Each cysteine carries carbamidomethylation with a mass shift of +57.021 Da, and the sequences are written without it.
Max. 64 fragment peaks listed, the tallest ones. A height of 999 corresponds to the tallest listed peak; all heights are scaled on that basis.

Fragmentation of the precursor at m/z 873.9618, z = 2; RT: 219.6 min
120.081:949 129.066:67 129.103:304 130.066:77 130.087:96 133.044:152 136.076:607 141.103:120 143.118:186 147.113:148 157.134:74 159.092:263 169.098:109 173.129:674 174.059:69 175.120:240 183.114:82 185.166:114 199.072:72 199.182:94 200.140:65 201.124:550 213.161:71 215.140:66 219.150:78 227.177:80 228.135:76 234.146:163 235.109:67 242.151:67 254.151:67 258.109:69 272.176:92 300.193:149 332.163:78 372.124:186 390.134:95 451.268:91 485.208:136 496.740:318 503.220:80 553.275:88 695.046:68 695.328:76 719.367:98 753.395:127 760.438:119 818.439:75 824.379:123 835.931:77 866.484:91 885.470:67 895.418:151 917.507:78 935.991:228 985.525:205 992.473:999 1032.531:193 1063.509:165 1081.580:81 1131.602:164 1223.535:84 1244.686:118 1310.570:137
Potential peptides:
1. [Acetyl]-MESLLVDVVHFYPR | 99%
Mods: acetylation on the N-terminus | Theoretical neutral mass: 1745.8811 Da | Precursor mass error: +16.0 ppm | Matched intensity: 30% | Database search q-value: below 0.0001 | Neutral mass: 1745.909 Da | Order taken from the database: E2-S3, H10-Y12
Fragment annotation: 175.120 y1, 272.176 y2, 719.367 y5, 818.439 y6, 917.507 y7, 1032.531 y8, 1131.602 y9, 1244.686 y10, 174.059 b1, 390.134 b3, 503.220 b4, 372.124 b3-H2O, 485.208 b4-H2O, 120.081 imm F, 136.076 imm Y

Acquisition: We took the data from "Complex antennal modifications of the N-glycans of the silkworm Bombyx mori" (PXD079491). The material is from Bombyx mori. Sample details: extract: HILIC glycopeptide enrichment, trypsin in-solution digest. Protease for the digest: trypsin. Mass spectrometer: Q Exactive HF. Fragmentation method: HCD.